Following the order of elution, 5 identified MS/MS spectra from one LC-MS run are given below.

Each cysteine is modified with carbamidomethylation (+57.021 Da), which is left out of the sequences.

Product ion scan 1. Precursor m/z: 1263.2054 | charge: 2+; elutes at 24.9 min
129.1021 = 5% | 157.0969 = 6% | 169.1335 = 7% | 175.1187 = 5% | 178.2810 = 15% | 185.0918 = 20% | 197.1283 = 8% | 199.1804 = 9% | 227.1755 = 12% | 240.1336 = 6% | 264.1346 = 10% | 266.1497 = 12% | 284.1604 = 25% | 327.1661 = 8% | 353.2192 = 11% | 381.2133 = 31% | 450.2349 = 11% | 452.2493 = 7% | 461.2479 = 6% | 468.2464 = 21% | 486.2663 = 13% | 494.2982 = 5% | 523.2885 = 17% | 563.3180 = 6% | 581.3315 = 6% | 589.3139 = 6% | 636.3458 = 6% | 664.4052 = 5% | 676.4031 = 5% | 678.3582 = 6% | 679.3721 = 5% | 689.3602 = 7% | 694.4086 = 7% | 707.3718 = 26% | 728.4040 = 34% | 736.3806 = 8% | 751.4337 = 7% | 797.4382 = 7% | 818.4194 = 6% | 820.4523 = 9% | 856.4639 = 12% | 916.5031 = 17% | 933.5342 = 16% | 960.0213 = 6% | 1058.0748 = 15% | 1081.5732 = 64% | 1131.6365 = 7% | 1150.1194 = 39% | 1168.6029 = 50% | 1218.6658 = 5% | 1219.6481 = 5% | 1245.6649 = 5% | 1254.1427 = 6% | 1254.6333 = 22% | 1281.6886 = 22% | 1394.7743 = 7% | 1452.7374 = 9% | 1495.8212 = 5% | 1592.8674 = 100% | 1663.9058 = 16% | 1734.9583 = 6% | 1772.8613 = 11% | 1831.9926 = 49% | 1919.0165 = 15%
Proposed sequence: ILPSPVSPAAPTLLSPGAGAPGLGQTR (99%)
Fragment matches:
129.1021 = 5% (?) | 157.0969 = 6% (int. PS-CO) | 169.1335 = 7% (int. PV-CO) | 175.1187 = 5% (y1) | 178.2810 = 15% (?) | 185.0918 = 20% (int. PS) | 197.1283 = 8% (int. PV) | 199.1804 = 9% (a2) | 227.1755 = 12% (b2) | 240.1336 = 6% (int. PAA) | 264.1346 = 10% (?) | 266.1497 = 12% (int. SPV-H2O) | 284.1604 = 25% (int. SPV) | 327.1661 = 8% (int. SPAA) | 353.2192 = 11% (?) | 381.2133 = 31% (int. PSPV) | 450.2349 = 11% (?) | 452.2493 = 7% (int. PVSPA) | 461.2479 = 6% (y4) | 468.2464 = 21% (int. PSPVS) | 486.2663 = 13% (?) | 494.2982 = 5% (?) | 523.2885 = 17% (int. PVSPAA) | 563.3180 = 6% (?) | 581.3315 = 6% (?) | 589.3139 = 6% (?) | 636.3458 = 6% (?) | 664.4052 = 5% (?) | 676.4031 = 5% (b7-H2O) | 678.3582 = 6% (?) | 679.3721 = 5% (?) | 689.3602 = 7% (?) | 694.4086 = 7% (b7) | 707.3718 = 26% (?) | 728.4040 = 34% (y7) | 736.3806 = 8% (?) | 751.4337 = 7% (?) | 797.4382 = 7% (?) | 818.4194 = 6% (?) | 820.4523 = 9% (?) | 856.4639 = 12% (y9) | 916.5031 = 17% (y20^2) | 933.5342 = 16% (b10) | 960.0213 = 6% (y21^2) | 1058.0748 = 15% (y23^2) | 1081.5732 = 64% (y12) | 1131.6365 = 7% (b12) | 1150.1194 = 39% (y25^2) | 1168.6029 = 50% (y13) | 1218.6658 = 5% (?) | 1219.6481 = 5% (?) | 1245.6649 = 5% (?) | 1254.1427 = 6% (?) | 1254.6333 = 22% (?) | 1281.6886 = 22% (y14) | 1394.7743 = 7% (y15) | 1452.7374 = 9% (?) | 1495.8212 = 5% (y16) | 1592.8674 = 100% (y17) | 1663.9058 = 16% (y18) | 1734.9583 = 6% (y19) | 1772.8613 = 11% (?) | 1831.9926 = 49% (y20) | 1919.0165 = 15% (y21)

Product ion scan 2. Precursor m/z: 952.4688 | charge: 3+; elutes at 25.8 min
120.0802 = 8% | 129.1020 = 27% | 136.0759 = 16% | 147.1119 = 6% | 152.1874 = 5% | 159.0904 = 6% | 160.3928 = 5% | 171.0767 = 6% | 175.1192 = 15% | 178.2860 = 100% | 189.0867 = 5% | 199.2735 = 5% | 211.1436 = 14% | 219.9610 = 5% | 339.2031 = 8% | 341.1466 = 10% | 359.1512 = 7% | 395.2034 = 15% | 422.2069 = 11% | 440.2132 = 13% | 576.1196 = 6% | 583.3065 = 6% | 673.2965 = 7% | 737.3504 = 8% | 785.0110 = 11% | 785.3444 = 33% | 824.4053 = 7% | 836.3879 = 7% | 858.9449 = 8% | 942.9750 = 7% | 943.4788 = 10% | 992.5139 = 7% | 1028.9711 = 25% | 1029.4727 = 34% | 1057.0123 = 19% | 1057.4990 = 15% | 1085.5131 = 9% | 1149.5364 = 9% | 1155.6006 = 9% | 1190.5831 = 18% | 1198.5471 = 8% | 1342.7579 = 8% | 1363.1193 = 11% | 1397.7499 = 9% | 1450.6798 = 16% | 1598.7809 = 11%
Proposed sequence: STTSVPLLPNSCPLDVSHAICSIGDSK (90%)
Fragment matches:
120.0802 = 8% (?) | 129.1020 = 27% (y1-H2O) | 136.0759 = 16% (?) | 147.1119 = 6% (y1) | 152.1874 = 5% (?) | 159.0904 = 6% (?) | 160.3928 = 5% (?) | 171.0767 = 6% (b2-H2O) | 175.1192 = 15% (?) | 178.2860 = 100% (?) | 189.0867 = 5% (b2) | 199.2735 = 5% (?) | 211.1436 = 14% (?) | 219.9610 = 5% (?) | 339.2031 = 8% (?) | 341.1466 = 10% (?) | 359.1512 = 7% (b4-H2O) | 395.2034 = 15% (?) | 422.2069 = 11% (?) | 440.2132 = 13% (y8^2) | 576.1196 = 6% (?) | 583.3065 = 6% (?) | 673.2965 = 7% (?) | 737.3504 = 8% (?) | 785.0110 = 11% (?) | 785.3444 = 33% (?) | 824.4053 = 7% (?) | 836.3879 = 7% (?) | 858.9449 = 8% (?) | 942.9750 = 7% (?) | 943.4788 = 10% (?) | 992.5139 = 7% (?) | 1028.9711 = 25% (y19^2) | 1029.4727 = 34% (y19^2+i) | 1057.0123 = 19% (?) | 1057.4990 = 15% (?) | 1085.5131 = 9% (y20^2) | 1149.5364 = 9% (?) | 1155.6006 = 9% (?) | 1190.5831 = 18% (y22^2) | 1198.5471 = 8% (?) | 1342.7579 = 8% (?) | 1363.1193 = 11% (?) | 1397.7499 = 9% (?) | 1450.6798 = 16% (?) | 1598.7809 = 11% (y15)

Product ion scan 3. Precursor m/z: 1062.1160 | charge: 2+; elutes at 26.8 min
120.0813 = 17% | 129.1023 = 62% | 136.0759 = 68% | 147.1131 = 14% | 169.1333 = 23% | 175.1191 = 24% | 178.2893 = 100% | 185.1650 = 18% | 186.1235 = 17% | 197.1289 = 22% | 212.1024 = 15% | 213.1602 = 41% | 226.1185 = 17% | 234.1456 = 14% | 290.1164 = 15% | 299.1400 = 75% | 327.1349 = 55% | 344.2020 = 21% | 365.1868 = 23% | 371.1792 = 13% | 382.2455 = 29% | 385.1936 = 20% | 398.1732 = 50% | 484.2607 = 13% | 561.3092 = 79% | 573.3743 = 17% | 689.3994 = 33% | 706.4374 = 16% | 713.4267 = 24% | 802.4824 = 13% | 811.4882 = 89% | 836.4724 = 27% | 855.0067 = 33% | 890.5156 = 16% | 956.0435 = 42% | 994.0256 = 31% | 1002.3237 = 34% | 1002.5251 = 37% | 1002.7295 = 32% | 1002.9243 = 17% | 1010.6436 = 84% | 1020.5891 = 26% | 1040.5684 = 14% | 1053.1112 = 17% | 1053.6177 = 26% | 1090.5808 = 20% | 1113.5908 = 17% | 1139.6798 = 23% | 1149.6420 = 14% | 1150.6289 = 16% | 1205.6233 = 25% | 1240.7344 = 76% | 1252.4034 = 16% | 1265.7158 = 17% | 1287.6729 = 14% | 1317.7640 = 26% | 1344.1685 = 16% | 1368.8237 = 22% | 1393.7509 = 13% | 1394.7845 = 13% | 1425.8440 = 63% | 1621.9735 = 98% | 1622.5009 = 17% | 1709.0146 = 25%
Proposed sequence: VLMASPVGKTEPQVLATLLR (99%)
Fragment matches:
120.0813 = 17% (?) | 129.1023 = 62% (?) | 136.0759 = 68% (?) | 147.1131 = 14% (?) | 169.1333 = 23% (?) | 175.1191 = 24% (y1) | 178.2893 = 100% (?) | 185.1650 = 18% (a2) | 186.1235 = 17% (?) | 197.1289 = 22% (?) | 212.1024 = 15% (?) | 213.1602 = 41% (b2) | 226.1185 = 17% (?) | 234.1456 = 14% (?) | 290.1164 = 15% (int. MAS) | 299.1400 = 75% (?) | 327.1349 = 55% (?) | 344.2020 = 21% (b3) | 365.1868 = 23% (?) | 371.1792 = 13% (?) | 382.2455 = 29% (int. PVGK) | 385.1936 = 20% (?) | 398.1732 = 50% (?) | 484.2607 = 13% (b5-H2O) | 561.3092 = 79% (?) | 573.3743 = 17% (y5) | 689.3994 = 33% (?) | 706.4374 = 16% (?) | 713.4267 = 24% (y13^2) | 802.4824 = 13% (y15-H2O^2) | 811.4882 = 89% (y15^2) | 836.4724 = 27% (?) | 855.0067 = 33% (y16^2) | 890.5156 = 16% (y17^2) | 956.0435 = 42% (y18^2) | 994.0256 = 31% (?) | 1002.3237 = 34% (?) | 1002.5251 = 37% (?) | 1002.7295 = 32% (?) | 1002.9243 = 17% (?) | 1010.6436 = 84% (y9) | 1020.5891 = 26% (?) | 1040.5684 = 14% (?) | 1053.1112 = 17% (precursor-H2O^2) | 1053.6177 = 26% (precursor-NH3^2) | 1090.5808 = 20% (?) | 1113.5908 = 17% (b11) | 1139.6798 = 23% (y10) | 1149.6420 = 14% (?) | 1150.6289 = 16% (?) | 1205.6233 = 25% (?) | 1240.7344 = 76% (y11) | 1252.4034 = 16% (?) | 1265.7158 = 17% (?) | 1287.6729 = 14% (?) | 1317.7640 = 26% (?) | 1344.1685 = 16% (?) | 1368.8237 = 22% (y12) | 1393.7509 = 13% (?) | 1394.7845 = 13% (?) | 1425.8440 = 63% (y13) | 1621.9735 = 98% (y15) | 1622.5009 = 17% (?) | 1709.0146 = 25% (y16)

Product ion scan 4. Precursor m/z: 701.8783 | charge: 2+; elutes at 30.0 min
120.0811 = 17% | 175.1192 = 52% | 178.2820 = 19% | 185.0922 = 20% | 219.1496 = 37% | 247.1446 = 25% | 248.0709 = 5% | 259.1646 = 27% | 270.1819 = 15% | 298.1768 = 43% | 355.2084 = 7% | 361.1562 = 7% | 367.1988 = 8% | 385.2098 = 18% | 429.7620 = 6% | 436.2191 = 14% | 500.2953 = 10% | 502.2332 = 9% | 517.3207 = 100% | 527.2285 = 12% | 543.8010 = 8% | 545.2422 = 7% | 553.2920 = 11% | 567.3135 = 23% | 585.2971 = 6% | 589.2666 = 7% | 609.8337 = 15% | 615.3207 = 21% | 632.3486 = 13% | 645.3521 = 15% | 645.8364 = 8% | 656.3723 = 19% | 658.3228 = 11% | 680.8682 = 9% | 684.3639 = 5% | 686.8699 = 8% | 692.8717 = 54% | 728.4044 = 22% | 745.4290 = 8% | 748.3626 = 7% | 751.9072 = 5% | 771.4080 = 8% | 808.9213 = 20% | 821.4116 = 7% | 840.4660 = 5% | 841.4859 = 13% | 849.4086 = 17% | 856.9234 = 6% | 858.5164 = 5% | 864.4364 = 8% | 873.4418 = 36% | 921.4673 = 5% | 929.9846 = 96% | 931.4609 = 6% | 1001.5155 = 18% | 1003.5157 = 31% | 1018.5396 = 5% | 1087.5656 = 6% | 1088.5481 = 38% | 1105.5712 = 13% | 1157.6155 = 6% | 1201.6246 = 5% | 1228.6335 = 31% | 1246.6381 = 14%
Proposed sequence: [Acetyl]-AALSCLLDSVRR (99%)
Fragment matches:
120.0811 = 17% (?) | 175.1192 = 52% (y1) | 178.2820 = 19% (?) | 185.0922 = 20% (b2) | 219.1496 = 37% (?) | 247.1446 = 25% (?) | 248.0709 = 5% (int. SC) | 259.1646 = 27% (?) | 270.1819 = 15% (a3) | 298.1768 = 43% (b3) | 355.2084 = 7% (?) | 361.1562 = 7% (int. LSC) | 367.1988 = 8% (b4-H2O) | 385.2098 = 18% (b4) | 429.7620 = 6% (y7^2) | 436.2191 = 14% (?) | 500.2953 = 10% (y4-NH3) | 502.2332 = 9% (int. CLLD) | 517.3207 = 100% (y4) | 527.2285 = 12% (b5-H2O) | 543.8010 = 8% (?) | 545.2422 = 7% (b5) | 553.2920 = 11% (y9^2) | 567.3135 = 23% (?) | 585.2971 = 6% (?) | 589.2666 = 7% (?) | 609.8337 = 15% (y10^2) | 615.3207 = 21% (y5-NH3) | 632.3486 = 13% (y5) | 645.3521 = 15% (y11^2) | 645.8364 = 8% (?) | 656.3723 = 19% (?) | 658.3228 = 11% (b6) | 680.8682 = 9% (?) | 684.3639 = 5% (?) | 686.8699 = 8% (?) | 692.8717 = 54% (precursor-H2O^2) | 728.4044 = 22% (y6-NH3) | 745.4290 = 8% (y6) | 748.3626 = 7% (?) | 751.9072 = 5% (?) | 771.4080 = 8% (b7) | 808.9213 = 20% (?) | 821.4116 = 7% (?) | 840.4660 = 5% (?) | 841.4859 = 13% (y7-NH3) | 849.4086 = 17% (?) | 856.9234 = 6% (?) | 858.5164 = 5% (y7) | 864.4364 = 8% (?) | 873.4418 = 36% (?) | 921.4673 = 5% (?) | 929.9846 = 96% (?) | 931.4609 = 6% (?) | 1001.5155 = 18% (y8-NH3) | 1003.5157 = 31% (?) | 1018.5396 = 5% (y8) | 1087.5656 = 6% (y9-H2O) | 1088.5481 = 38% (y9-NH3) | 1105.5712 = 13% (y9) | 1157.6155 = 6% (?) | 1201.6246 = 5% (y10-NH3) | 1228.6335 = 31% (b11) | 1246.6381 = 14% (?)
Probably mixed in: VFLENVIRDAVTYTEHAK (3+, m/z 702.37): b2 247.1446, y3 355.2084, y5 585.2971, y6 748.3626, y7 849.4086

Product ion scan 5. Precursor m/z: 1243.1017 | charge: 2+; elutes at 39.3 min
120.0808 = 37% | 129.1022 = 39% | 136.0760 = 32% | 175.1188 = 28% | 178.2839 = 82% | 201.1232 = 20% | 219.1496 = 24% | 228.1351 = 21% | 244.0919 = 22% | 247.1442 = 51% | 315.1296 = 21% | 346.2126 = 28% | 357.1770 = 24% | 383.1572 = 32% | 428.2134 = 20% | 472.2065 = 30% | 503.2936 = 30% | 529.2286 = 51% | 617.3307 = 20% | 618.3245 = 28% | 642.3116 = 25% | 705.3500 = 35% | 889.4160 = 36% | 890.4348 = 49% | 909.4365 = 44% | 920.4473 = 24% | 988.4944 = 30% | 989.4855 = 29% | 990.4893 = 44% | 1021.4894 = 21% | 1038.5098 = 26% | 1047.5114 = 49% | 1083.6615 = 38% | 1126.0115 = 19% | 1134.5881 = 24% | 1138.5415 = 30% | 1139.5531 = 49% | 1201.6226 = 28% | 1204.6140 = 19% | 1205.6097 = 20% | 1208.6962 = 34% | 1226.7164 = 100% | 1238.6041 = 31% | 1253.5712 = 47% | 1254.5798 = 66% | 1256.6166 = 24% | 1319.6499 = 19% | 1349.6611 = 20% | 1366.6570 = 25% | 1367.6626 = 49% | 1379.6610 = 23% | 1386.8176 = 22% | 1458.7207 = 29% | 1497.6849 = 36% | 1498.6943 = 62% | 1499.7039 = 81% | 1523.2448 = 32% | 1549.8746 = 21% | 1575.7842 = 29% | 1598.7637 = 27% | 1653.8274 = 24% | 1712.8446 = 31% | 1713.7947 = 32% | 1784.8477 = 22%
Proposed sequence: VFVLDEADVMIDTQGFSDQSIR (99%)
Fragment matches:
120.0808 = 37% (immonium F) | 129.1022 = 39% (?) | 136.0760 = 32% (?) | 175.1188 = 28% (y1) | 178.2839 = 82% (?) | 201.1232 = 20% (?) | 219.1496 = 24% (a2) | 228.1351 = 21% (?) | 244.0919 = 22% (?) | 247.1442 = 51% (b2) | 315.1296 = 21% (?) | 346.2126 = 28% (b3) | 357.1770 = 24% (?) | 383.1572 = 32% (?) | 428.2134 = 20% (?) | 472.2065 = 30% (?) | 503.2936 = 30% (y4) | 529.2286 = 51% (?) | 617.3307 = 20% (?) | 618.3245 = 28% (y5) | 642.3116 = 25% (?) | 705.3500 = 35% (y6) | 889.4160 = 36% (b8) | 890.4348 = 49% (?) | 909.4365 = 44% (y8) | 920.4473 = 24% (?) | 988.4944 = 30% (b9) | 989.4855 = 29% (?) | 990.4893 = 44% (?) | 1021.4894 = 21% (?) | 1038.5098 = 26% (?) | 1047.5114 = 49% (?) | 1083.6615 = 38% (?) | 1126.0115 = 19% (?) | 1134.5881 = 24% (?) | 1138.5415 = 30% (y10) | 1139.5531 = 49% (?) | 1201.6226 = 28% (?) | 1204.6140 = 19% (?) | 1205.6097 = 20% (?) | 1208.6962 = 34% (?) | 1226.7164 = 100% (?) | 1238.6041 = 31% (?) | 1253.5712 = 47% (y11) | 1254.5798 = 66% (y11+i) | 1256.6166 = 24% (?) | 1319.6499 = 19% (?) | 1349.6611 = 20% (?) | 1366.6570 = 25% (y12) | 1367.6626 = 49% (?) | 1379.6610 = 23% (?) | 1386.8176 = 22% (?) | 1458.7207 = 29% (?) | 1497.6849 = 36% (y13) | 1498.6943 = 62% (y13+i) | 1499.7039 = 81% (y13+2i) | 1523.2448 = 32% (?) | 1549.8746 = 21% (?) | 1575.7842 = 29% (?) | 1598.7637 = 27% (?) | 1653.8274 = 24% (?) | 1712.8446 = 31% (?) | 1713.7947 = 32% (?) | 1784.8477 = 22% (?)

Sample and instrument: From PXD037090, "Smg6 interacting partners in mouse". Species of origin: Mus musculus. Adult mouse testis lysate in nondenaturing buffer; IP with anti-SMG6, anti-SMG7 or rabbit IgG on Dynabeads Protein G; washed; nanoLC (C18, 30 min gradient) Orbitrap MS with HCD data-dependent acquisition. Sample details: material: chromatoid body from testis; genotype: control (Smg6 floxed, Ngn3-Cre negative); extract: DDX4 immunoprecipitation (chromatoid body isolation). Proteins were cut into peptides with trypsin. Instrument = LTQ Orbitrap Elite; fragmentation = HCD.